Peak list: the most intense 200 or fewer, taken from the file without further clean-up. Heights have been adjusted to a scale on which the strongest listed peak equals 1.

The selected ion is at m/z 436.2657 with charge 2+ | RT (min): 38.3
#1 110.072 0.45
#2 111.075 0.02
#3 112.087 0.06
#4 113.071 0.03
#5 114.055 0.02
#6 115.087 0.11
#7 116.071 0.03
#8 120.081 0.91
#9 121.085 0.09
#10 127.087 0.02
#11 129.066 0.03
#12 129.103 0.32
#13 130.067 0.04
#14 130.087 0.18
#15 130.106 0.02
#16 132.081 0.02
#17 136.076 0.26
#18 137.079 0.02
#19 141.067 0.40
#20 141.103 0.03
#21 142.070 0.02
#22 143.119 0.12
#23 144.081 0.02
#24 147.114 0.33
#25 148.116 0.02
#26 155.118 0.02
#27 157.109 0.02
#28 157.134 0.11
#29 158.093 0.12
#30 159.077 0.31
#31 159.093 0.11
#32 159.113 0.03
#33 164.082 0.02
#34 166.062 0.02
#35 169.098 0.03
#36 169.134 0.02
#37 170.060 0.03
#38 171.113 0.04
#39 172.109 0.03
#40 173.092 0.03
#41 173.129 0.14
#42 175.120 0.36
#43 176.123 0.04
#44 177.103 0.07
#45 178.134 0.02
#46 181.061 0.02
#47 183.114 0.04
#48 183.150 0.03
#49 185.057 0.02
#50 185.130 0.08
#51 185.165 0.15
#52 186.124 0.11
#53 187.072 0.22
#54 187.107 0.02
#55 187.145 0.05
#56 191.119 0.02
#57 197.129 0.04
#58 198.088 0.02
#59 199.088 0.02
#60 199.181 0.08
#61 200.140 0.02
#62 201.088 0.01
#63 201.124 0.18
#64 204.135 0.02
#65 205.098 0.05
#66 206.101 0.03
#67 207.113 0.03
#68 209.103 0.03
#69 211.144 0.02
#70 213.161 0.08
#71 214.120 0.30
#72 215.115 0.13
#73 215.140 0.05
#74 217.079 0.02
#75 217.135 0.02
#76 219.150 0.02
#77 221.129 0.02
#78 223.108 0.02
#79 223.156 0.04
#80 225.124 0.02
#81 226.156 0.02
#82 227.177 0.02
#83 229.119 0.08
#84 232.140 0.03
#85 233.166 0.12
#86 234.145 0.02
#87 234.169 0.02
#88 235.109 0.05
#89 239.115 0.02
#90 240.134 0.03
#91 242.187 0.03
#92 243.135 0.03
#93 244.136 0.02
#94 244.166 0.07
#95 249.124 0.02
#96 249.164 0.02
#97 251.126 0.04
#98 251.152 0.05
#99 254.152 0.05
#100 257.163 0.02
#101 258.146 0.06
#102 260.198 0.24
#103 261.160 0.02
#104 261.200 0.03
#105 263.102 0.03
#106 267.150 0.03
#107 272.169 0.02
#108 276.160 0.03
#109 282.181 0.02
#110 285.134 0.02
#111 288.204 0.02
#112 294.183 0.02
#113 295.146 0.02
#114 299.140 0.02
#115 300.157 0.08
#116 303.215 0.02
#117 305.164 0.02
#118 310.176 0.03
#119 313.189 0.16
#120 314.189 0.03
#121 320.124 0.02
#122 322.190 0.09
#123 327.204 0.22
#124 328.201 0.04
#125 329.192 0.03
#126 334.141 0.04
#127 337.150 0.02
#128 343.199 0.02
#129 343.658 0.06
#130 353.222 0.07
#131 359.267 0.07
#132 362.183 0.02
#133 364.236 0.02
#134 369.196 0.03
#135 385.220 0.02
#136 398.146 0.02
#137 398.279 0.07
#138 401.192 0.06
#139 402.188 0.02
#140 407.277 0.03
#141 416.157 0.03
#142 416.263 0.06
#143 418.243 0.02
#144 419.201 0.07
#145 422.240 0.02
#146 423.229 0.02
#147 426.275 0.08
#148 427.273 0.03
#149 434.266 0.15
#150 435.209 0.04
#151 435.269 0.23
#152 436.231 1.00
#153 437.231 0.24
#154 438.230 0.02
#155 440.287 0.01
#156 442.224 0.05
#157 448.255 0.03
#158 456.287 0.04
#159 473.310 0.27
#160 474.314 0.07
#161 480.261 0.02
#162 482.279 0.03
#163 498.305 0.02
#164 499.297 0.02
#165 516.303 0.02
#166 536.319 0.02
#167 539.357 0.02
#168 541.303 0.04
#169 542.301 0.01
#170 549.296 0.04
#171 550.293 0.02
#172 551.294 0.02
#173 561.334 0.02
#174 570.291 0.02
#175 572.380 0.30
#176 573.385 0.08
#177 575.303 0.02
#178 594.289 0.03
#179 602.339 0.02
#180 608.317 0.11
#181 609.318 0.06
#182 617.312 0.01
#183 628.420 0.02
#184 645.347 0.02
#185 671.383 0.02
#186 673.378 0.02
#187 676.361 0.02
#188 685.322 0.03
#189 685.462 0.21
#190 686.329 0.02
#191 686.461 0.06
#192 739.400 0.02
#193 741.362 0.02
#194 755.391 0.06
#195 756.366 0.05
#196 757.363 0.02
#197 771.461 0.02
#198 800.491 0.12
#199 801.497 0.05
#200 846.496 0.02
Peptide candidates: {"ADLVNVLK": 0.99}
Calculated mass: 870.5175 Da; Matched intensity: 25%; Bond coverage: 7 of 7; Order taken from the database: none
Ion assignments: y1-H2O (129.103); y1-NH3 (130.087); y1-H2O 13C (130.106); y1 (147.114); y1 13C (148.116); a2 (159.077); b2 (187.072); y2-H2O (242.187); y2 (260.198); y2 13C (261.200); b3 (300.157); int. VNV (313.189); int. VNV 13C (314.189); int. LVN (327.204); y3 (359.267); int. LVNV (426.275); y4-NH3 (456.287); y4 (473.310); y4 13C (474.314); y5 (572.380); y5 13C (573.385); y6 (685.462); y6 13C (686.461); y7 (800.491); y7 13C (801.497)

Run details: Proteolysis: trypsin. Method used for fragmentation: HCD.